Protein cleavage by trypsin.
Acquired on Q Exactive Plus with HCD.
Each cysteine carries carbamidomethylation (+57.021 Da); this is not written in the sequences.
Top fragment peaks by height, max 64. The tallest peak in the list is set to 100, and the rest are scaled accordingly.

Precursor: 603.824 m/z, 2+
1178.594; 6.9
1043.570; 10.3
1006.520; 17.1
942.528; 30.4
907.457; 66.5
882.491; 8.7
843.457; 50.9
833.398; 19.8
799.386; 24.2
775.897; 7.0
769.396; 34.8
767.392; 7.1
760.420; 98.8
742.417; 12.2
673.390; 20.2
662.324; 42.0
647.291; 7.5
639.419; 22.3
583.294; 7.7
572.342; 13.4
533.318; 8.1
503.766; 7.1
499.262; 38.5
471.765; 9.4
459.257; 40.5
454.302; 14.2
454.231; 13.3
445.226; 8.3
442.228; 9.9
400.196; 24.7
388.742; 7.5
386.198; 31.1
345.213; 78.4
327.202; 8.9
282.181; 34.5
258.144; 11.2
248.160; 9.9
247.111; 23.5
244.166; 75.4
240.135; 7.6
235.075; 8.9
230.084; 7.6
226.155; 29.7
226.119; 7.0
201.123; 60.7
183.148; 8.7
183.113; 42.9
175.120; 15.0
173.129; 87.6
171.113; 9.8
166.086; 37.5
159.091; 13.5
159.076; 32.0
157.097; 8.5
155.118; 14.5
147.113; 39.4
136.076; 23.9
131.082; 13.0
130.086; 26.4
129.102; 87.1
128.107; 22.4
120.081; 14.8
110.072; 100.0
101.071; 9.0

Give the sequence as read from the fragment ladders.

Precursor m/z = 603.824, charge = 2+, neutral mass = 1205.633 Da.

The y ions, taken from the C-terminus, build up from water plus a proton (19.018):
y1 147.113: +128.095 = K
y2 248.160: +101.047 = T
y3 345.213: +97.053 = P
y4 459.257: +114.044 = N
y5 572.342: +113.085 = L/I
y6 673.390: +101.048 = T
y7 760.420: +87.030 = S
y8 907.457: +147.037 = M(+15.99)
y9 1006.520: +99.063 = V
Step from the final y ion to the whole peptide (MH+): 200.12 = a gap that may be L/I + S, or T + V (this step gives no order)

Partial sequence: (200.12 Da)VM(ox)STLNPTK. L is written for L/I.

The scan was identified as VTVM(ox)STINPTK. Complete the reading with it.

The gap of 200.12 is VT, calculated 200.116.
The peptide's calculated mass is 1205.633 Da.

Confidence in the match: 99%
Fragment matches: 147.11 is y1, 248.16 is y2, 345.21 is y3, 459.26 is y4, 572.34 is y5, 673.39 is y6, 760.42 is y7, 907.46 is y8, 454.23 is y8^2+, 1006.52 is y9, 503.77 is y9^2+, 201.12 is b2, 129.10 is y1-H2O, 130.09 is y1-NH3, 327.20 is y3-H2O, 442.23 is y4-NH3, 843.46 is y8-CH4SO, 445.23 is y8-H2O^2+, 942.53 is y9-CH4SO, 471.77 is y9-CH4SO^2+, 1043.57 is y10-CH4SO, 183.11 is b2-H2O, 282.18 is b3-H2O, 173.13 is a2, 235.08 is M(ox)S internal, 247.11 is VM(ox) internal